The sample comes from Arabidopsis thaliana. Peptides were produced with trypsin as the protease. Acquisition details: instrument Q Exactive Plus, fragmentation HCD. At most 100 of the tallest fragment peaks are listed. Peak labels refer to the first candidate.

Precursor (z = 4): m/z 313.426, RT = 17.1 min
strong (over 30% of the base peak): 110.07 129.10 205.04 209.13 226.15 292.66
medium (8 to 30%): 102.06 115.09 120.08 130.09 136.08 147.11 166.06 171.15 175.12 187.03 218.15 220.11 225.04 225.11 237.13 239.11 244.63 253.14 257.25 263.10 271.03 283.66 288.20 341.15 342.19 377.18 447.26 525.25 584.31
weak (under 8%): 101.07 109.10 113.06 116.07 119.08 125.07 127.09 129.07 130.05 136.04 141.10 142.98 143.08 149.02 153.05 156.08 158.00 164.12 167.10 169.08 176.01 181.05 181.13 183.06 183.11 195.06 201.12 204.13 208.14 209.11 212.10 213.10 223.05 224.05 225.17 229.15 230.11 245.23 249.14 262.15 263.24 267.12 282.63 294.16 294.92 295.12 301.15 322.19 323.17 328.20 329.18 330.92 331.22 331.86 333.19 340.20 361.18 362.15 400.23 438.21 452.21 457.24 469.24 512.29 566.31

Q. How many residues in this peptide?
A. 11 amino acid residues.

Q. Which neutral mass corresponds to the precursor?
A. It is 1249.675 Da, since (m/z − 1.00728) × 4 gives that value.

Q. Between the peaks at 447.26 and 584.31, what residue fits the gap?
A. Gap of 137.05 observed, consistent with residue mass 137.06 for histidine (H).

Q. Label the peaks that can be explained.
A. 147.11 = y1+; 218.15 = y2+; 447.26 = y4+; 584.31 = y5+; 292.66 = y5++; 342.19 = y6++; 226.15 = b2+; 340.20 = b3+; 469.24 = b4+; 129.10 = y1-H2O+; 130.09 = y1-NH3+; 201.12 = y2-NH3+; 328.20 = y3-H2O+; 329.18 = y3-NH3+; 566.31 = y5-H2O+; 283.66 = y5-H2O++; 333.19 = y6-H2O++; 208.14 = b2-H2O+; 209.13 = b2-NH3+; 322.19 = b3-H2O+; 323.17 = b3-NH3+; 452.21 = b4-NH3+; 301.15 = internal TQA; 341.15 = internal PNE; 438.21 = internal HTQA; 101.07 = imm(Q); 102.06 = imm(E); 110.07 = imm(H)

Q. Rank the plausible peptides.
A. KPNEVVHTQAK
Probability correct: 99%
Alternatives: none found